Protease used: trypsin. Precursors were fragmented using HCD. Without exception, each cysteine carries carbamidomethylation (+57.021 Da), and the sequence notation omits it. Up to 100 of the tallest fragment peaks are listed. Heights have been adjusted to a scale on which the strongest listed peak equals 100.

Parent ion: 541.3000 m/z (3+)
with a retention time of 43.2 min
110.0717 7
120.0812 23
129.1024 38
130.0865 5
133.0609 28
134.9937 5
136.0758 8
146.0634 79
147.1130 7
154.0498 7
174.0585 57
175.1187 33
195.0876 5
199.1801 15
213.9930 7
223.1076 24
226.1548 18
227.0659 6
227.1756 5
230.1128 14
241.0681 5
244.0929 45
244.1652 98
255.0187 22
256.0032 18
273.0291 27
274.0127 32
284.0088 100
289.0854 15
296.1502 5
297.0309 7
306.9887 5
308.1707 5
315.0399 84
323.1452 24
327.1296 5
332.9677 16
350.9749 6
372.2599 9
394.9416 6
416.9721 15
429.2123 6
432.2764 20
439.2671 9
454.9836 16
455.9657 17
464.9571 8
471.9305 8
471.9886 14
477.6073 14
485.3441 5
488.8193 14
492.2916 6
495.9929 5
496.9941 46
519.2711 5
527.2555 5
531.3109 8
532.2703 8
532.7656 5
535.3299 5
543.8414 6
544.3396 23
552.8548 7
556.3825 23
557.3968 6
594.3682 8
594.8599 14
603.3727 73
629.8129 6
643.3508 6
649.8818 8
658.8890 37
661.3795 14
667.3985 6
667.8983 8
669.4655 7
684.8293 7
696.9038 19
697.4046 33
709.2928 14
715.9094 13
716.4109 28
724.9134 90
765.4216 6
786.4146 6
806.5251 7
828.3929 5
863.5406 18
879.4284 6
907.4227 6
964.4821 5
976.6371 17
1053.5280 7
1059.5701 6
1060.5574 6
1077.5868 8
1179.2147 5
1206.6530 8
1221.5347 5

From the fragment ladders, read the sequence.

The precursor at m/z 541.3000, charge 3+, has a neutral mass of 1620.878 Da.

For the y series, read from the C-terminus and start from water plus a proton (19.018):
y1 147.1130: +128.0952 = K
y2 244.1652: +97.0522 = P
y3 372.2599: +128.0947 = K
y4 485.3441: +113.0842 = L/I
y5 556.3825: +71.0384 = A
y6 669.4655: +113.0830 = L/I
y7 806.5251: +137.0596 = H
y8 863.5406: +57.0155 = G
y9 976.6371: +113.0965 = L/I
Step from the last y ion to MH+: 645.25 = a stretch of undetermined residues

The b-ion series, read from the N-terminus, with a start of 1.007 (one proton):
b1 174.0585: +173.0512 = M with the terminal +42.01
b2 289.0854: +115.0269 = D

Between the cleavages of b 289.0854 and y 976.6371, by the precursor mass: 357.17 = a stretch of undetermined residues

These singly charged ions give only part of the sequence: [Acetyl]-MD[357.17]LGHLALKPK. Leu and Ile weigh the same, so both are written L.

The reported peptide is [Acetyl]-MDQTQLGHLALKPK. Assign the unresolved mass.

357.17 Da is QTQ, whose residues add up to 357.165.
The whole peptide comes to 1620.866 Da, against 1620.878 measured.

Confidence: 90%
Assigned peaks:
- 244.1652: y2
- 724.9134: y13 2+
- 146.0634: a1
- 603.3727: y11 2+
- 174.0585: b1
- 129.1024: y1-H2O
- 658.8890: y12-NH3 2+
- 544.3396: y10-NH3 2+
- 556.3825: y5
- 432.2764: y8 2+
- 226.1548: y2-H2O
- 863.5406: y8
- 976.6371: y9
- 289.0854: b2
- 488.8193: y9 2+
- 594.8599: y11-NH3 2+
- 715.9094: y13-H2O 2+
- 372.2599: y3
- 667.8983: y12 2+ M+1
- 594.3682: y11-H2O 2+
- 147.1130: y1
- 669.4655: y6
- 806.5251: y7
- 110.0717: H immonium
- 667.3985: y12 2+
- 485.3441: y4
- 308.1707: int LGH
- 130.0865: y1-NH3